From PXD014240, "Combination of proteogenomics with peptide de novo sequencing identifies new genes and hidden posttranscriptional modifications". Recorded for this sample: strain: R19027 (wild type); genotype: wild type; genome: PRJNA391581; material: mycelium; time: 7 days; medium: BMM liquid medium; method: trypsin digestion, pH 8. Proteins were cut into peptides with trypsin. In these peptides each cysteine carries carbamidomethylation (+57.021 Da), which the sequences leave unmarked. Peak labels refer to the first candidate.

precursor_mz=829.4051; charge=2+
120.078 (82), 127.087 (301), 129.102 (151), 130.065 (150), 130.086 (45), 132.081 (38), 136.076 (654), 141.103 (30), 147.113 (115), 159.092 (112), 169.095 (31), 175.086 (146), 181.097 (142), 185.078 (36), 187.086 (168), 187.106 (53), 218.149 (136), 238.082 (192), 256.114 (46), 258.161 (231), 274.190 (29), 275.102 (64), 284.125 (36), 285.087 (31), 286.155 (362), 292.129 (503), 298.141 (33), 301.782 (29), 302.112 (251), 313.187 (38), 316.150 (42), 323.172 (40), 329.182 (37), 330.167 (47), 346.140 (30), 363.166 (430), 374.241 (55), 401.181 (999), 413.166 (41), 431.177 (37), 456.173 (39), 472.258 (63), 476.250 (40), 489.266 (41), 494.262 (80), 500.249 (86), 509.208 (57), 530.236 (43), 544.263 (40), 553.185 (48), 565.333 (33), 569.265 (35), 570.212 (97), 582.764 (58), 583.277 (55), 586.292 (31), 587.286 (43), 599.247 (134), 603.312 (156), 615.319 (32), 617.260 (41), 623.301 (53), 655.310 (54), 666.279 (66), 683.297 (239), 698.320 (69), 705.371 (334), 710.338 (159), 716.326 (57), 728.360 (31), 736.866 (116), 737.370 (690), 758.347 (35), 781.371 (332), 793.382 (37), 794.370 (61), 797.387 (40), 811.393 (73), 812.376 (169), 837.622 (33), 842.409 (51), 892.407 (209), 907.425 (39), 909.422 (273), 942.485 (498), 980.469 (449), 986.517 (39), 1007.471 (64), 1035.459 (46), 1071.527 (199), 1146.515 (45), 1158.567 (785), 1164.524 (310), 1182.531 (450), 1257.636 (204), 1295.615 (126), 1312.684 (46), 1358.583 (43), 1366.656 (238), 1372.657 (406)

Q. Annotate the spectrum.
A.
mz,ion
147.113,y1
374.241,y3
489.266,y4
603.312,y5
942.485,y8
1071.527,y9
1158.567,y10
1257.636,y11
1372.657,y12
286.155,b2
401.181,b3
500.249,b4
587.286,b5
716.326,b6
129.102,y1-H2O
130.086,y1-NH3
586.292,y5-NH3
812.376,y7-NH3
569.265,b5-H2O
698.320,b6-H2O
811.393,b7-H2O
258.161,a2
472.258,a4
298.141,VSE-H2O internal
316.150,VSE internal
330.167,SEI internal
431.177,DVSE internal
456.173,PEND internal
570.212,PENDN internal
683.297,PENDNL internal
159.092,immonium W

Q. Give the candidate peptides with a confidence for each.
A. VWDVSEIPENDNLK (99%)

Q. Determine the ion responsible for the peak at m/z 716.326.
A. The identity of the m/z 716.326 peak is b6: the first 6 residues (VWDVSE), charge 1+.

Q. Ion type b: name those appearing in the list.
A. b2, b3, b4, b5 and b6.

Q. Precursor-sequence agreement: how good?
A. m/z calculated: 829.4070. Resulting error: -2.3 ppm.

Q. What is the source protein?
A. Pyrroloquinoline quinone-dependent pyranose dehydrogenase beta-propeller domain-containing protein (SMACR_09305, A0A8S8ZWW0), residues 281 to 294.